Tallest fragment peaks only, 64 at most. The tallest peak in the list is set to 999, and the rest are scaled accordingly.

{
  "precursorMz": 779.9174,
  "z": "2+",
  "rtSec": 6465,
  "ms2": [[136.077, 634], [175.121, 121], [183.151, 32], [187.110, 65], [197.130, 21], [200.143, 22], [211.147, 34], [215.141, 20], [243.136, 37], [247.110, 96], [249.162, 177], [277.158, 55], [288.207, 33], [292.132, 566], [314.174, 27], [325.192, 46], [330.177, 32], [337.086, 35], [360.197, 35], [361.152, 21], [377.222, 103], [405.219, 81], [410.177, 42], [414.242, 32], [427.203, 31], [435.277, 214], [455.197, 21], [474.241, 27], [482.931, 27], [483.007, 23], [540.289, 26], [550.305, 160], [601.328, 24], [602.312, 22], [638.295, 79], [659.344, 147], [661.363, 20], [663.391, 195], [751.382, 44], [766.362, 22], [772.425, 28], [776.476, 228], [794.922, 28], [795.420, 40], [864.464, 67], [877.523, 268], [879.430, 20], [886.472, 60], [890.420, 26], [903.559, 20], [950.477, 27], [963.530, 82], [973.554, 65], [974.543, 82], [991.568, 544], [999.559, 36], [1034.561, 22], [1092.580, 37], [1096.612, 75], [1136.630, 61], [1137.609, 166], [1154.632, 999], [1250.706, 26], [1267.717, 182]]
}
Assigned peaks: y1 +R 175.121, y2 +I 288.207, y3 +F 435.277, y4 +D 550.305, y5 +I 663.391, y6 +L 776.476, y7 +T 877.523, y8 +N 991.568, y9 +Y 1154.632, y10 +I 1267.717, b3 +GAY 292.132, b4 +I 405.219, y8-H2O 973.554, y8-NH3 974.543, y9-H2O 1136.630, y9-NH3 1137.609, b8-NH3 879.430, a4 377.222, int. TL-H2O 197.130, int. TL 215.141, int. YI-CO 249.162, int. YI 277.158, immonium Y 136.077
Top candidate: GAYIYNTLIDFIR 99%
Mods: none; Chemical formula: C74H111N17O20; Mass error: +0.7 ppm; Explained intensity: 75%; Precursor neutral mass: 1557.820 Da; Order taken from the database: G1-Y3

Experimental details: The sample was sourced from Sus scrofa. The proteins underwent trypsin digestion. Measured on Orbitrap Fusion.